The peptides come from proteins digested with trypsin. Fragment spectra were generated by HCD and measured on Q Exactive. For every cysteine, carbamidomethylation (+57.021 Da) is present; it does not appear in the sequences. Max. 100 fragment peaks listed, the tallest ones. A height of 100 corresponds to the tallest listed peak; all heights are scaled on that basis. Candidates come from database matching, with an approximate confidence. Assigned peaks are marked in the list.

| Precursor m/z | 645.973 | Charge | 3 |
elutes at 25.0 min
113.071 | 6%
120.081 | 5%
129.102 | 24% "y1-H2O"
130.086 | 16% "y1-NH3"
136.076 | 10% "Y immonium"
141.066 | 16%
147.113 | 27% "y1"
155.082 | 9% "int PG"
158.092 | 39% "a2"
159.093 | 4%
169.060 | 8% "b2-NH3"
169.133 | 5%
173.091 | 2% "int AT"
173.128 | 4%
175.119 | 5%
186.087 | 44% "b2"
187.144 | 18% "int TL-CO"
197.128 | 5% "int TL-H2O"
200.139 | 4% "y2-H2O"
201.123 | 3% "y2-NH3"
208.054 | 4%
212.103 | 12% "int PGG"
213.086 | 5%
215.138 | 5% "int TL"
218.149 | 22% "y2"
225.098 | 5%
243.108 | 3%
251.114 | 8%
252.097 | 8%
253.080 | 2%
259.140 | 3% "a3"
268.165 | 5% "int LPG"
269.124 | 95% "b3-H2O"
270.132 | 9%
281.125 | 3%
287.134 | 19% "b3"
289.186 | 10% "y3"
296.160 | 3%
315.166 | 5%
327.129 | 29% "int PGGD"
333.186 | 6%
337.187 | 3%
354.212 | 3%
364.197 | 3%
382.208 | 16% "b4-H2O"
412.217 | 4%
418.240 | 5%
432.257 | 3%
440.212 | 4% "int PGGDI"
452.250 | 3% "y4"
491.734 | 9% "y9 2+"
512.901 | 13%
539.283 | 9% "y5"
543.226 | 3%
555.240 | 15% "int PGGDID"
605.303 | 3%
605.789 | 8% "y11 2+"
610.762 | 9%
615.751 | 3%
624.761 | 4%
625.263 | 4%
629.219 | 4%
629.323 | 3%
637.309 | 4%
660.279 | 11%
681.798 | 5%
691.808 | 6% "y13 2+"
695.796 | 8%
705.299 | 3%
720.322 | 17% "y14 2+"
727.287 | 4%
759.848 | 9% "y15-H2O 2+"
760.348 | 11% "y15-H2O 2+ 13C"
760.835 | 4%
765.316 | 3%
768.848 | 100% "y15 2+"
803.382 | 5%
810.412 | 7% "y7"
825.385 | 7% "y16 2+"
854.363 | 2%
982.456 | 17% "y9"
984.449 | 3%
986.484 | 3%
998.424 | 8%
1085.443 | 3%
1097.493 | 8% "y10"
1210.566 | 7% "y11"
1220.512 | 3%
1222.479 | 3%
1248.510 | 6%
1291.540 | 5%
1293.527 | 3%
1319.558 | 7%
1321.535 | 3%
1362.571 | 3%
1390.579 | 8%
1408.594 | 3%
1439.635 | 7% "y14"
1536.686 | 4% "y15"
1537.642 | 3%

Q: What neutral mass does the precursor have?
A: Neutral mass = 3 × (m/z − 1.00728) = 1934.897 Da.

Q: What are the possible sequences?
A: NATLPGGDIDGDRDSYAAK
Match confidence: near certain, 99%

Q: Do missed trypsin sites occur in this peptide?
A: Missed after R13; count 1.

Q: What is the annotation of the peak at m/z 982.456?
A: m/z 982.456, ion y9, the last 9 residues (GDRDSYAAK), charge 1+.

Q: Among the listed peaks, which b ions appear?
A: b2 and b3.